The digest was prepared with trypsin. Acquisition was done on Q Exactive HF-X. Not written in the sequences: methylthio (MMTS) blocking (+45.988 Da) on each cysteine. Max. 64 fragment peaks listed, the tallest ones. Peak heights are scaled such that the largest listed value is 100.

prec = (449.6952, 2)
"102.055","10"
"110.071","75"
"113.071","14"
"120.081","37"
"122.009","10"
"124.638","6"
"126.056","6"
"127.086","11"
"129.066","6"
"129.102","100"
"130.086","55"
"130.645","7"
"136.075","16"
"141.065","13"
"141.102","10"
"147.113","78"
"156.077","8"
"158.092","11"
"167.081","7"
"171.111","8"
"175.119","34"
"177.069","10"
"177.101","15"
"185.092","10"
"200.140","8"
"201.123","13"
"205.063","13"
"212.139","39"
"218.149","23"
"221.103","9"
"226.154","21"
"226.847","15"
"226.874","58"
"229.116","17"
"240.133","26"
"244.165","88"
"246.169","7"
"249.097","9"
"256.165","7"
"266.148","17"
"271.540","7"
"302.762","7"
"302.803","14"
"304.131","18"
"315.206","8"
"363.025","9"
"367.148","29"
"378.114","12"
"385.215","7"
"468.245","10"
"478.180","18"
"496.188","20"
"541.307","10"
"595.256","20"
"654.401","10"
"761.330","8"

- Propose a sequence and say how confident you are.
  M(ox)GVVECAK, 0.99

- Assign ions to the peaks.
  {"y_1": 147.113, "y_2": 218.149, "y_3": 367.148, "y_4": 496.188, "y_5": 595.256, "b_2": 205.063, "b_3": 304.131, "y_1-H2O": 129.102, "y_1-NH3": 130.086, "y_2-H2O": 200.140, "y_2-NH3": 201.123, "y_4-H2O": 478.180, "b_2-CH4SO": 141.065, "b_3-CH4SO": 240.133, "b_5-CH4SO": 468.245, "a_2": 177.069, "internal GVV": 256.165, "internal VEC": 378.114, "immonium E": 102.055}

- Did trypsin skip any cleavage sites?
  No, none.

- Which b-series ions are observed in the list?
  b2 and b3.